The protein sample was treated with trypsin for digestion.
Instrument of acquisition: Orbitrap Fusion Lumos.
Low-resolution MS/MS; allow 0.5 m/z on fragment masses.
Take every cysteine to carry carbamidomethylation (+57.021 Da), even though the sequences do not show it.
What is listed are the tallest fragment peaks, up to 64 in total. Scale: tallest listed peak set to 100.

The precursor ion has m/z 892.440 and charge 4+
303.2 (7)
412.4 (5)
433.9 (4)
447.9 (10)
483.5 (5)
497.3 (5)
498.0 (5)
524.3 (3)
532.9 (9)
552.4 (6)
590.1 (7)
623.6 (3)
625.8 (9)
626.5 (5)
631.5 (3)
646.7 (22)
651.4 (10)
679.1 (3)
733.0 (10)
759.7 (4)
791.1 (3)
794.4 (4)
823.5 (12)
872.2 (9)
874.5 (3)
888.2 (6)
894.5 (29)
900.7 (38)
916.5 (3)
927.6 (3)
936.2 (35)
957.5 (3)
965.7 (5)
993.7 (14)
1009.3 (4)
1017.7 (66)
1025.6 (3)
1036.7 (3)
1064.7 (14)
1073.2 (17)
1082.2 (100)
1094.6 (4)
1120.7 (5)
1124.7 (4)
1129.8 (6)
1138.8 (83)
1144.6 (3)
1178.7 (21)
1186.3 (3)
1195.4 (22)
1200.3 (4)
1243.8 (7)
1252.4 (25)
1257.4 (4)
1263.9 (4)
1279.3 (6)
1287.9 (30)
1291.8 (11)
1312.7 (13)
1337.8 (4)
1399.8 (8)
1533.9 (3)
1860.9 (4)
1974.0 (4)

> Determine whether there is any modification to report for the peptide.
No, none.

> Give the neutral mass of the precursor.
3565.731 Da, from (m/z − 1.00728) × 4.

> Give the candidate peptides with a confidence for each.
ARNPIVGDAVANLLEYAGYDVDRHYYVNDAGR
Probability correct: 99%
Competing matches: none close

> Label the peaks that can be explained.
1082.2	y18++
1138.8	y19++
1017.7	y17++
900.7	y15++
936.2	y16++
1287.9	y22++
894.5	b9
1252.4	y21++
646.7	b13++
1195.4	y20++
1178.7	b12
1073.2	y18-H2O++
993.7	b10
1064.7	b11
823.5	b8
1291.8	b13
447.9	b9++
733.0	y12++
651.4	b6
625.8	y10++
532.9	b11++
872.2	y14++
590.1	b12++
303.2	y3
552.4	b5
888.2	prec-H2O++++
965.7	a10
412.4	b8++
497.3	b10++
794.4	y7
1263.9	a13
1094.6	y9
631.5	y6
1533.9	b15
1036.7	a11
957.5	y8
1186.3	y20-H2O++

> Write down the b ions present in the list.
b5, b6, b8, b9, b10, b11, b12, b13 and b15.

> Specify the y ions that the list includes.
y3, y6, y7, y8, y9, y10, y12, y14, y15, y16, y17, y18, y19, y20, y21 and y22.